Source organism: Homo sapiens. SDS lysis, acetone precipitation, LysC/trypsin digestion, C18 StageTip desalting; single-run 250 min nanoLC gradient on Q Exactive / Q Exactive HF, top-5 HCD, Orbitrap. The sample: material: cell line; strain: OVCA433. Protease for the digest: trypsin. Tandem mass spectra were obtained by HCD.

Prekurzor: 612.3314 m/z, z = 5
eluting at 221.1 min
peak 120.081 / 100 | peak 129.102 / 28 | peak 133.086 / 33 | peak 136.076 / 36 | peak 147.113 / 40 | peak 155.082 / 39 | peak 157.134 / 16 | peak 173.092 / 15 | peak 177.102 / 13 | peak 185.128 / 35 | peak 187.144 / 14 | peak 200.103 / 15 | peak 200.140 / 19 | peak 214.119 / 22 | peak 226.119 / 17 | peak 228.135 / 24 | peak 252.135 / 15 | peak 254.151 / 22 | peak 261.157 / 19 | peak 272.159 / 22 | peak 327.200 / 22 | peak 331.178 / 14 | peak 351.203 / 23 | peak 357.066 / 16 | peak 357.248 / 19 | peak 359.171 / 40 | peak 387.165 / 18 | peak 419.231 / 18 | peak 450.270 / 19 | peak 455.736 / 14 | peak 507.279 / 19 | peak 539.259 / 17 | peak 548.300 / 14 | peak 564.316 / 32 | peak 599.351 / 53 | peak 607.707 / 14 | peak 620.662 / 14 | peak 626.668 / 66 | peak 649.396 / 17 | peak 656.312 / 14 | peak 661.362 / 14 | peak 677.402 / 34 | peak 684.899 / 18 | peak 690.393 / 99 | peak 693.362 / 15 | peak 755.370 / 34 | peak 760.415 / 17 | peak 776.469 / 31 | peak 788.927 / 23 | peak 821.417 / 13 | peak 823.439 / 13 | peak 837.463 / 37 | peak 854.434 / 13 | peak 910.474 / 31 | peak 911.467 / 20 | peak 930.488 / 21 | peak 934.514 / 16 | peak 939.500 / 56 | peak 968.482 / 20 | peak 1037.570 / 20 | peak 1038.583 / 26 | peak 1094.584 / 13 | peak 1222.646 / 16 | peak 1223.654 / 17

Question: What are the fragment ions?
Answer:
F immonium	120.081
y1-H2O+	129.102
y1+	147.113
a2+	173.092
internal GAA	200.103
internal VGA	228.135
internal PPG	252.135
internal PGV	254.151
y2+	261.157
internal AIS	272.159
internal VNI	327.200
internal PPGV	351.203
internal PGFG	359.171
b4-H2O+	387.165
internal PPGVV	450.270
y8++	455.736
y15+++	507.279
internal PPGVVN	564.316
y5+	599.351
y19+++	626.668
b7+	656.312
y13++	661.362
b8+	755.370
y15++	760.415
y16++	788.927
y7+	823.439
b9+	854.434
y8+	910.474
y19-H2O++	930.488
y19++	939.500
b10+	968.482
y10+	1094.584
y12+	1222.646
y12+ isotope	1223.654

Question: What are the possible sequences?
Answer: EAGFPPGVVNIVPGFGPTVGAAISSHPQINK
Confidence in the match: confident, 99%

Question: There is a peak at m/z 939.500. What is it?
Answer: The ion y19++ gives the peak at m/z 939.500; it corresponds to the last 19 residues (PGFGPTVGAAISSHPQINK), charge 2+.

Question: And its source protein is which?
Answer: Retinaldehyde dehydrogenase 3 (ALDH1A3, P47895), residues 222 to 252.

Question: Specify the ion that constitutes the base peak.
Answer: You are looking at F immonium at m/z 120.081, which corresponds to the immonium ion of phenylalanine.